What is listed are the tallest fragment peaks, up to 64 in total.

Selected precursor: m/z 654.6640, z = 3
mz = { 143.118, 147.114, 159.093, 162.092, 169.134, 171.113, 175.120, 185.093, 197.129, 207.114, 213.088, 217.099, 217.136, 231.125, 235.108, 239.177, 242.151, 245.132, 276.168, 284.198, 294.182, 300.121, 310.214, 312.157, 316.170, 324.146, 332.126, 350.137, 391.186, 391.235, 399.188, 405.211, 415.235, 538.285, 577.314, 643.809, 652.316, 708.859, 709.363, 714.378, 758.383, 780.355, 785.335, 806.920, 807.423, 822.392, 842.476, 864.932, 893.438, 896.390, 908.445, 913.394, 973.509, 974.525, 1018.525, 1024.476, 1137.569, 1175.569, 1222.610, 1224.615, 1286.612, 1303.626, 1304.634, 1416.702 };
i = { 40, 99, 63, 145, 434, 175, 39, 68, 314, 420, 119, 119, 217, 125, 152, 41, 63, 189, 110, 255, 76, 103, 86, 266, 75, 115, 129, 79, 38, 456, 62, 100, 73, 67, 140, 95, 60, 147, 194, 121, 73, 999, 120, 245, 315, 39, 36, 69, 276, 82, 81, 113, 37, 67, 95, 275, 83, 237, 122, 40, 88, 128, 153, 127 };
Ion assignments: y1 at 147.114; imm. W at 159.093; a2 at 207.114; b2-H2O at 217.099; b2 at 235.108; y2 at 294.182; internal-SDP at 300.121; internal-PVI at 310.214; internal-DPV at 312.157; b3-H2O at 332.126; b3 at 350.137; y3 at 391.235; internal-SDPV at 399.188; y13+++ at 538.285; y4 at 577.314; y10-NH3++ at 643.809; y10++ at 652.316; y11++ at 708.859; y11++ 13C at 709.363; y5 at 714.378; y13++ at 806.920; y13++ 13C at 807.423; y6 at 842.476; y7 at 973.509; y9 at 1175.569; y10-NH3 at 1286.612; y10 at 1303.626; y10 13C at 1304.634; y11 at 1416.702
Plausible peptides:
  FSDPVIQSDMKHWPFK | 0.99
Modified residues: none; Calculated mass: 1960.9506 Da; Share of listed intensity explained: 45%; Bond coverage: 12 of 15; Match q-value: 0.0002; Order not shown by the fragments: F1-S2, P4-V5, S8-D9
Probably co-isolated: VAIMLPYDETR (2+, m/z 654.34): b2 at 171.113; y1 at 175.120; y2 at 276.168; b3 at 284.198; y3 at 405.211; b4 at 415.235; y6 at 780.355; y7 at 893.438; y8 at 1024.476; y9 at 1137.569

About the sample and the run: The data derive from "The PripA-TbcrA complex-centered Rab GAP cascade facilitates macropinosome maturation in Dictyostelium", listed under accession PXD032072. This one is from Dictyostelium discoideum. For digestion, trypsin was used. Spectra were acquired by HCD fragmentation; the instrument was Q Exactive.